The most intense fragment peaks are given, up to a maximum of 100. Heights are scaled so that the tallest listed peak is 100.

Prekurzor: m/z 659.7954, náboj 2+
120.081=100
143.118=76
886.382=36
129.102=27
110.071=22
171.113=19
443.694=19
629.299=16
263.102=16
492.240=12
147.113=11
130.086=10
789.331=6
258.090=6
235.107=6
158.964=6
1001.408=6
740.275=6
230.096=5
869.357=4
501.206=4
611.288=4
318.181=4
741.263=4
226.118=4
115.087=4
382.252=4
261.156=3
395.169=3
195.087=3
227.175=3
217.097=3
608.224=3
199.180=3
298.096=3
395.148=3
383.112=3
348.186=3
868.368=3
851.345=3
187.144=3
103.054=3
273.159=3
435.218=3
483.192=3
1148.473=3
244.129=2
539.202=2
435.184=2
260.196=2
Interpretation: GLFDPC[Carbamidomethyl]HGSSNK (confidence 99%)
PTMs: carbamidomethylation on C6; Monoisotopic mass: 1317.5772 Da; Matched intensity: 88%; Bond coverage: 10 of 11; Taxon: Mus musculus; Measured neutral mass: 1317.576 Da; Order not shown by the fragments: G1-L2
Annotation: 120.08 imm. F, 143.12 a2, 886.38 y8, 129.10 y1-H2O, 110.07 imm. H, 171.11 b2, 443.69 y8++, 629.30 y6, 263.10 int FD, 492.24 y5, 147.11 y1, 130.09 y1-NH3, 789.33 y7, 258.09 int PC[Carbamidomethyl], 235.11 int FD-CO, 1001.41 y9, 230.10 int PC[Carbamidomethyl]-CO, 869.36 y8-NH3, 501.21 y9++, 611.29 y6-H2O, 318.18 b3, 261.16 y2, 395.17 y7++, 195.09 int HG, 298.10 int C[Carbamidomethyl]H, 395.15 int PC[Carbamidomethyl]H, 348.19 y3, 868.37 y8-H2O, 435.22 y4, 1148.47 y10, 244.13 y2-NH3, 539.20 int PC[Carbamidomethyl]HGS, 435.18 y8-NH3++

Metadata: Sample source (organism): Mus musculus. enzyme=trypsin. Which instrument? Q Exactive.